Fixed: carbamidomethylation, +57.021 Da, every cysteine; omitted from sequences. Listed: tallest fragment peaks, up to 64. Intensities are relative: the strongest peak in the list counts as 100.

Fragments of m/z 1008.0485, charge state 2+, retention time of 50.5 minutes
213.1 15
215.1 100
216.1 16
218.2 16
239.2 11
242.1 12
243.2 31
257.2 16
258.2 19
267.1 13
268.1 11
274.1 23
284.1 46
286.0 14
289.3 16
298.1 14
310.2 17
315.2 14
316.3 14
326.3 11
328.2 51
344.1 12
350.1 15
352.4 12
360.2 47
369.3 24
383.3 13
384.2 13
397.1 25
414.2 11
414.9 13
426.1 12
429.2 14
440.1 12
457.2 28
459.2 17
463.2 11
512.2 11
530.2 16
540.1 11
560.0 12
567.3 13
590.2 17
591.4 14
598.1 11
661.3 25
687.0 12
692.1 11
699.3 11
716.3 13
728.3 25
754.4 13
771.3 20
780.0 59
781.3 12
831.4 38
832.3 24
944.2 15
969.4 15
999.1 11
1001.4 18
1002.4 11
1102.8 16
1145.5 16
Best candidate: TIIEPTSGNTGIGLAMVAAAK
Estimated probability: 0.99
Not ruled out: none found
Mods: none
Mass error: +2.8 ppm
Matched intensity: 44%
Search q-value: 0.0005
Protein's organism: Bacillus subtilis
Termini: one end was not made by the enzyme
Assigned peaks:
- b2, 215.1
- y2, 218.2
- y3, 289.3
- b3-H2O, 310.2
- b3, 328.2
- y4, 360.2
- a4, 429.2
- b4, 457.2
- y5, 459.2
- y6, 590.2
- y7, 661.3
- a8, 771.3
- y17++, 780.0
- b8-H2O, 781.3
- y9, 831.4
- y9 isotope, 832.3
- parent-H2O++, 999.1
- y11, 1001.4
- y11 isotope, 1002.4

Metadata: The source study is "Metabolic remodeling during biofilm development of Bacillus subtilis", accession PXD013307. The biological source of the sample is Bacillus subtilis subsp. subtilis NCIB 3610 = ATCC 6051 = DSM 10. Sample conditions: strain: NCIB 3610; material: pellicle biofilm cells; time: 32 h. Cleavage enzyme: trypsin. Dissociation method: HCD. Fragment m/z values are accurate only to about 0.5.